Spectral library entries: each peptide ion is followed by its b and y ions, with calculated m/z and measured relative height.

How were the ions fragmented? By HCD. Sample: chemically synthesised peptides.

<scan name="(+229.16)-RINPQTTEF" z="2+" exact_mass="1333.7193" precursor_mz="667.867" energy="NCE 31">
<mass_to_charge>166.086 295.129 355.729 386.271 396.177 419.758 470.282 497.224 499.355 520.806 585.327 613.398 710.451 722.336 838.510 939.557 1040.605 1169.648</mass_to_charge>
<abundance>0.07 0.03 0.07 0.06 0.02 0.20 0.22 0.02 0.02 0.31 1.00 0.24 0.01 0.11 0.15 0.10 0.08 0.07</abundance>
<assignment>"y1" "y2" "b4²⁺" "b1" "y3" "b5²⁺" "b6²⁺" "y4" "b2" "b7²⁺" "b8²⁺" "b3" "b4" "y6" "b5" "b6" "b7" "b8"</assignment>
</scan>

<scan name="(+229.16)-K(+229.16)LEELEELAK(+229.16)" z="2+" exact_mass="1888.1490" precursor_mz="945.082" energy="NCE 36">
<mass_to_charge>376.276 447.313 536.344 560.397 587.428 600.866 665.387 689.440 700.512 721.929 757.448 818.482 829.555 931.566 958.597 1060.609 1071.681 1189.651 1200.724 1302.735 1329.767 1442.851 1513.888</mass_to_charge>
<abundance>1.00 0.66 0.04 0.57 0.91 0.14 0.45 0.41 0.29 0.17 0.08 0.28 0.50 0.35 0.61 0.31 0.34 0.31 0.56 0.61 0.84 0.54 0.44</abundance>
<assignment>"y1" "y2" "b5²⁺" "y3" "b1" "b6²⁺" "b7²⁺" "y4" "b2" "b8²⁺" "b9²⁺" "y5" "b3" "y6" "b4" "y7" "b5" "y8" "b6" "y9" "b7" "b8" "b9"</assignment>
</scan>

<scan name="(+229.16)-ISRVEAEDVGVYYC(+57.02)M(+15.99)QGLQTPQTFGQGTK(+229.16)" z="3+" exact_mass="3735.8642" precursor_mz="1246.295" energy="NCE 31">
<mass_to_charge>343.254 376.276 477.323 534.345 565.306 586.387 596.830 614.840 643.351 647.354 662.403 692.885 719.425 774.417 814.498 855.949 866.493 885.536 935.964 967.541 1009.482 1014.578 1073.511 1095.600 1102.022 1129.605 1158.564 1192.652 1222.593 1228.673 1273.117 1285.695 1293.700 1384.763 1421.759 1534.843 1547.827 1591.864 1710.890</mass_to_charge>
<abundance>0.02 0.08 0.05 0.17 0.16 0.03 0.16 0.02 0.05 0.03 0.05 0.09 0.23 0.11 0.06 0.06 0.17 0.03 0.09 0.22 0.06 0.05 0.08 0.05 0.12 0.22 0.11 1.00 0.22 0.12 0.11 0.05 0.28 0.19 0.14 0.05 0.09 0.08 0.05</abundance>
<assignment>"b1" "y1" "y2" "y3" "b8²⁺" "b3" "y9²⁺" "b9²⁺" "b10²⁺" "y10²⁺" "y4" "b11²⁺" "y5" "b12²⁺" "b5" "b13²⁺" "y6" "b6" "b14²⁺" "y7" "b15²⁺" "b7" "b16²⁺" "y8" "b17²⁺" "b8" "b18²⁺" "y9" "b19²⁺" "b9" "b20²⁺" "b10" "y10" "b11" "y11" "y12" "b12" "y13" "b13"</assignment>
</scan>

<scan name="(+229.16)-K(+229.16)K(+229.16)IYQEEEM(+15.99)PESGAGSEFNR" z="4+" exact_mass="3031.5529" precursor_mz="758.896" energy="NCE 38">
<mass_to_charge>175.119 289.162 294.218 353.262 407.616 419.196 436.230 450.302 472.847 493.316 529.389 536.331 565.273 575.760 579.345 587.428 610.920 628.357 652.305 674.950 709.326 739.471 780.363 803.992 837.385 868.513 924.417 942.031 1053.460 1150.512</mass_to_charge>
<abundance>0.22 0.04 0.02 0.03 0.06 0.04 0.18 0.08 0.06 0.26 0.11 0.61 0.06 0.05 1.00 0.04 0.14 0.26 0.09 0.20 0.35 0.29 0.14 0.44 0.34 0.65 0.59 0.12 0.12 0.28</abundance>
<assignment>"y1" "y2" "b1²⁺" "b3³⁺" "b4³⁺" "y8²⁺" "y3" "b5³⁺" "b2²⁺" "b6³⁺" "b3²⁺" "b7³⁺" "y4" "y11²⁺" "b8³⁺" "b1" "b4²⁺" "b9³⁺" "y5" "b5²⁺" "y6" "b6²⁺" "y7" "b7²⁺" "y8" "b8²⁺" "y9" "b9²⁺" "y10" "y11"</assignment>
</scan>

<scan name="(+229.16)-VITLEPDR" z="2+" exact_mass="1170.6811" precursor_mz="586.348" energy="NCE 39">
<mass_to_charge>175.119 290.146 329.239 387.199 442.323 516.241 543.370 629.325 656.454 730.373 785.497 843.457 997.577</mass_to_charge>
<abundance>1.00 0.01 0.43 0.59 0.19 0.02 0.23 0.03 0.14 0.07 0.24 0.13 0.06</abundance>
<assignment>"y1" "y2" "b1" "y3" "b2" "y4" "b3" "y5" "b4" "y6" "b5" "y7" "b7"</assignment>
</scan>